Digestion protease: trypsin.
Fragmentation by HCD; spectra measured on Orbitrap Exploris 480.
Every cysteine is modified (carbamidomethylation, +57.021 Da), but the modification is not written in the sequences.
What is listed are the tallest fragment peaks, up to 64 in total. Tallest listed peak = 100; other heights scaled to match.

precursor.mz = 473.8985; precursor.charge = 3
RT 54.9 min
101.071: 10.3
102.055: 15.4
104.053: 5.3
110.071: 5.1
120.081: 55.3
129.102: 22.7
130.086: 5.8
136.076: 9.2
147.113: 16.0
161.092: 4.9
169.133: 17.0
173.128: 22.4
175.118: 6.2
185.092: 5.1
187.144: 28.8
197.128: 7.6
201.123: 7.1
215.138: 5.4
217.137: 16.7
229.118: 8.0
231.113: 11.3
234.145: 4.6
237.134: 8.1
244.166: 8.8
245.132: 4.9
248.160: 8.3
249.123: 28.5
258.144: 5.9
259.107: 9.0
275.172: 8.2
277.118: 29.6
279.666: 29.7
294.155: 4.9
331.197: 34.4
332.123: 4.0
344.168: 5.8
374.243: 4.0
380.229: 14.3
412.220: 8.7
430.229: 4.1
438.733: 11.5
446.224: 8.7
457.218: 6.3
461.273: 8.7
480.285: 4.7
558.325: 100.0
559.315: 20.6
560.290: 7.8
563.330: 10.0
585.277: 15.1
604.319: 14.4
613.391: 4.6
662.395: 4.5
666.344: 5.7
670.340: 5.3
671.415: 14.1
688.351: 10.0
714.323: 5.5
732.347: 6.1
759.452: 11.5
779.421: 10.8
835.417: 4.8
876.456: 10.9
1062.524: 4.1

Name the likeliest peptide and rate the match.
VHGYQFEIDPSK [90%]

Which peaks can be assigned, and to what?
101.071 = Q immonium, 102.055 = E immonium, 110.071 = H immonium, 120.081 = F immonium, 129.102 = y1-H2O, 130.086 = y1-NH3, 136.076 = Y immonium, 147.113 = y1, 234.145 = y2, 237.134 = b2, 294.155 = b3, 331.197 = y3, 446.224 = y4, 457.218 = b4, 585.277 = b5, 670.340 = y6-H2O, 688.351 = y6, 732.347 = b6, 835.417 = y7

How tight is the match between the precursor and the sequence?
The expected m/z is 473.9016, making the error -6.6 ppm.